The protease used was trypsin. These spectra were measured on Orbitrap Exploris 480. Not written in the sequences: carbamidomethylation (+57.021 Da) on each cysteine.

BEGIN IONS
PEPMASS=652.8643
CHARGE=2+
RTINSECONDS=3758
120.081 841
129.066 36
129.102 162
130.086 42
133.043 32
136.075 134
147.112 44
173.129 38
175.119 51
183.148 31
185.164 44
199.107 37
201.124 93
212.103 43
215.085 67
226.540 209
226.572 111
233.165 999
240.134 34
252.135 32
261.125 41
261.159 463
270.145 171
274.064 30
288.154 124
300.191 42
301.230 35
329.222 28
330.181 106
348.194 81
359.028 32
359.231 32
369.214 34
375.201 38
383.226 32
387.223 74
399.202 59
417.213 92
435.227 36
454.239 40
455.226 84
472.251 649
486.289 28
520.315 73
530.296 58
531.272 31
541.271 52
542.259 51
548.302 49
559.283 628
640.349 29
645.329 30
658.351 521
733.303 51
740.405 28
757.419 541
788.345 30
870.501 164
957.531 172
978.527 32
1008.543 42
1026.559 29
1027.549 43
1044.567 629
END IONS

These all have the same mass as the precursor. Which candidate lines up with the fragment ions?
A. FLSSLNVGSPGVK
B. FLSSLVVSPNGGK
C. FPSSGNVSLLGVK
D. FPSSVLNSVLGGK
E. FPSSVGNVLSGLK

B: FLSSLVVSPNGGK.

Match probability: 99%
Labelled peaks:
* 147.112 = y1
* 375.201 = y4
* 472.251 = y5
* 559.283 = y6
* 658.351 = y7
* 757.419 = y8
* 870.501 = y9
* 957.531 = y10
* 261.159 = b2
* 348.194 = b3
* 435.227 = b4
* 548.302 = b5
* 1044.567 = b10
* 129.102 = y1-18
* 130.086 = y1-17
* 455.226 = y5-17
* 541.271 = y6-18
* 542.259 = y6-17
* 640.349 = y7-18
* 330.181 = b3-18
* 417.213 = b4-18
* 530.296 = b5-18
* 1026.559 = b10-18
* 1027.549 = b10-17
* 233.165 = a2
* 520.315 = a5
* 173.129 = internal-LS-28
* 201.124 = internal-LS
* 212.103 = internal-PN
* 270.145 = internal-LSS-18
* 288.154 = internal-LSS
* 300.191 = internal-SLV
* 383.226 = internal-VVSP
* 387.223 = internal-SSLV
* 120.081 = F immonium